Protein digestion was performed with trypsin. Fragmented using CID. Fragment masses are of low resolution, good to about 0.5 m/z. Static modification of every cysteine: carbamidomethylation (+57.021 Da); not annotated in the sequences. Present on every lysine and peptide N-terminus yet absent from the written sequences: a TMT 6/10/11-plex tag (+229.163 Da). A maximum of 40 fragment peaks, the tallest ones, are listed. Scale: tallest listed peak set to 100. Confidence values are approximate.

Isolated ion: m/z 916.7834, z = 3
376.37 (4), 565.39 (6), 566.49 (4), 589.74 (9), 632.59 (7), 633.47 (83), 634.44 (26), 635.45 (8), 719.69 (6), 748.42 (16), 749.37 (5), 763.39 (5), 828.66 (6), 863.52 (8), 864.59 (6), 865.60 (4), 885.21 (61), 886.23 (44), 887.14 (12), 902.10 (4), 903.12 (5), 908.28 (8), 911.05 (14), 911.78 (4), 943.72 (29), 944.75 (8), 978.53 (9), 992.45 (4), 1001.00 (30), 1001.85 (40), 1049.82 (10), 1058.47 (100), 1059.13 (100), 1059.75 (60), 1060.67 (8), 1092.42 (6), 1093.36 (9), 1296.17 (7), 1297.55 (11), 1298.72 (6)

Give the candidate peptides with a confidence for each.
SFTPTGKPYSMDDDDPCK
Estimated probability: 0.99

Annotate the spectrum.
y1 (376.37), y3 (633.47), y4 (748.42), y5 (863.52), y6 (978.53), b3 (565.39), b7 2+ (589.74), b9 2+ (719.69), b11 2+ (828.66), b13 2+ (943.72), b14 2+ (1001.00), b15 2+ (1058.47), b15-H2O 2+ (1049.82), prec-H2O 3+ (911.05), y3 iso1 (634.44), y4 iso1 (749.37)

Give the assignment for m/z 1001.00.
m/z 1001.00 = b14 2+; the first 14 residues (SFTPTGKPYSMDDD), charge 2+.

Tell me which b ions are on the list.
b3, b7, b9, b11, b13, b14 and b15.

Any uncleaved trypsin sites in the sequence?
None present.